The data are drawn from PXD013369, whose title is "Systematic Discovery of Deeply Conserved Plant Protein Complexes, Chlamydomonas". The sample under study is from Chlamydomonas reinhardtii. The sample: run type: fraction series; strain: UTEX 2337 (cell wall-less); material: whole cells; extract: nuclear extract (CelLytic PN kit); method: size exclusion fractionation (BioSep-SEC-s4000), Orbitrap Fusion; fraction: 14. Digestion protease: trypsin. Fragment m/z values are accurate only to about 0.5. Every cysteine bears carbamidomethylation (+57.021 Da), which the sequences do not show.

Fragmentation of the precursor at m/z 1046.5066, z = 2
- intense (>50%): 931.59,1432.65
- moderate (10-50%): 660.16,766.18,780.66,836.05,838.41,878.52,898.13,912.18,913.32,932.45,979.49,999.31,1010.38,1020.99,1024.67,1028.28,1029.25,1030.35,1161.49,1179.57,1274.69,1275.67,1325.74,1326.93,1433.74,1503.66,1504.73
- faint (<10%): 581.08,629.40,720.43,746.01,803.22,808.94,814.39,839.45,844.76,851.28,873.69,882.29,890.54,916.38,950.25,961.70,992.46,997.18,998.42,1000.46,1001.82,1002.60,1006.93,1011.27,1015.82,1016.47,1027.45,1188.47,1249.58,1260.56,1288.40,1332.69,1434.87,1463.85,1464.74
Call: AVVMGMAPGVSTTSSSPDGVNK
Chance of being right: 0.99
Mods: none | Formula: C86H146N24O32S2 | Theoretical neutral mass: 2090.9976 Da | Error: +0.5 ppm | Intensity explained: 32% | Bonds covered: 9 of 21 | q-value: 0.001 | Protein: Uncharacterized protein (CHLRE_12g522450v5, A8J5T5) | Residues: 787-808 | Residues whose order the peaks leave open: A1-V2, M4-M6, P8-G9, S11-T13, P17-K22
Assigned peaks:
y6	629.40
b7	660.16
y8	803.22
b9	814.39
y9	890.54
y19++	912.18
b10	913.32
y20++	961.70
y12-H2O	1161.49
y12	1179.57
y13-H2O	1260.56
y15	1432.65
y15 iso1	1433.74
b16	1463.85
b16 iso1	1464.74
y16	1503.66
y16 iso1	1504.73